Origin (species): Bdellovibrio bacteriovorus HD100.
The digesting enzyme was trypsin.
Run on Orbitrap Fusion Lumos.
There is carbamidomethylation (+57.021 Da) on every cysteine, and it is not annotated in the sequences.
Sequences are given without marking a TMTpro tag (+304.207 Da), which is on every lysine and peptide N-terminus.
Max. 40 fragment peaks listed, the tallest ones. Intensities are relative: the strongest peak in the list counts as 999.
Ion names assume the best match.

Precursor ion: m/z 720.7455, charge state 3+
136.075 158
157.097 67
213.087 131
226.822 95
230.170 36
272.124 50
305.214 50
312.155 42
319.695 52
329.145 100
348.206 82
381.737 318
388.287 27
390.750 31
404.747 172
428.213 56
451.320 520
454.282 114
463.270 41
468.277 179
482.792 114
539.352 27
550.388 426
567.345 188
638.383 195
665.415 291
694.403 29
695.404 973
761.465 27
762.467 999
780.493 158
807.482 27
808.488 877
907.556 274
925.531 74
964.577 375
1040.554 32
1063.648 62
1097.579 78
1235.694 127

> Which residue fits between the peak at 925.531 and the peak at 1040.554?
Peak-to-peak difference 115.023; matches aspartate (D), residue mass 115.027.

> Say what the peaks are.
imm. Y 136.08
int VG 157.10
int PD 213.09
int VGD 272.12
intact tag 305.21
int PDV 312.16
int GVGD 329.15
y4++ 381.74
y1+ 451.32
y5++ 463.27
b1+ 468.28
a2+ 539.35
y2+ 550.39
b2+ 567.35
b3+ 638.38
y3+ 665.42
b4+ 695.40
y4+ 762.47
a5+ 780.49
b5+ 808.49
b6+ 907.56
y5+ 925.53
b7+ 964.58
y6+ 1040.55
b8+ 1063.65
y7+ 1097.58
b10+ 1235.69

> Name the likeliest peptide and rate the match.
YVAGIVGVGDYPDVK
Estimated confidence: 99%
Alternatives: none

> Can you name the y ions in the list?
y1, y2, y3, y4, y5, y6 and y7.

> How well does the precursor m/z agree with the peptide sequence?
The m/z should be 720.7447 in theory, so the error is +1.1 ppm.

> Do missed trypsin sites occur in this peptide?
The peptide contains none.

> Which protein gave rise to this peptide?
Outer membrane protein beta-barrel domain-containing protein (Bd1542, Q6MMT1), residues 202 to 216.